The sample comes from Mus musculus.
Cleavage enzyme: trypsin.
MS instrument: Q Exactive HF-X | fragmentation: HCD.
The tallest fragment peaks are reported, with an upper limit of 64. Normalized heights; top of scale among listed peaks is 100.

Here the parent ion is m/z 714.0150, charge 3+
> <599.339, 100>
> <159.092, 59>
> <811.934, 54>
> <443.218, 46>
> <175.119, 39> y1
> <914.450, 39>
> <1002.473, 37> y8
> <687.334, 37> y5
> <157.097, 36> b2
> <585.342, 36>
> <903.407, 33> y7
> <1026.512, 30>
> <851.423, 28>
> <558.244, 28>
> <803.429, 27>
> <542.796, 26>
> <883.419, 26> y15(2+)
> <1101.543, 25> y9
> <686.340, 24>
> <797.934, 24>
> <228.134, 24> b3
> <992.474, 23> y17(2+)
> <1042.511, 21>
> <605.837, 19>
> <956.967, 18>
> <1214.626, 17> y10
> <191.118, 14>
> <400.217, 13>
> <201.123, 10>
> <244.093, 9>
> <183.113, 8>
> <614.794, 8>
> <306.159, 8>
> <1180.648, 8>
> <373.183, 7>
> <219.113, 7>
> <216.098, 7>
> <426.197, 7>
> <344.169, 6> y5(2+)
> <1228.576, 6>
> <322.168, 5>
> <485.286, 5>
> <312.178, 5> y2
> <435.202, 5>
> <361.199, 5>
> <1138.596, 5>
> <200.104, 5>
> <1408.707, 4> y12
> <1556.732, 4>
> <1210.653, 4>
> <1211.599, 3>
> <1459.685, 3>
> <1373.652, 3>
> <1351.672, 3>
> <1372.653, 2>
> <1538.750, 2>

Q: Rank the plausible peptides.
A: GVAFNNEGHLVVTDFNNHR (confidence 99%)

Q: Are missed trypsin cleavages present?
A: No missed sites.

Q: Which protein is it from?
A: E3 ubiquitin-protein ligase TRIM71 (Trim71, Q1PSW8), residues 739 to 757.

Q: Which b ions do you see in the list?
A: b2 and b3.

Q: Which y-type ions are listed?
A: y1, y2, y5, y7, y8, y9, y10, y12, y15 and y17.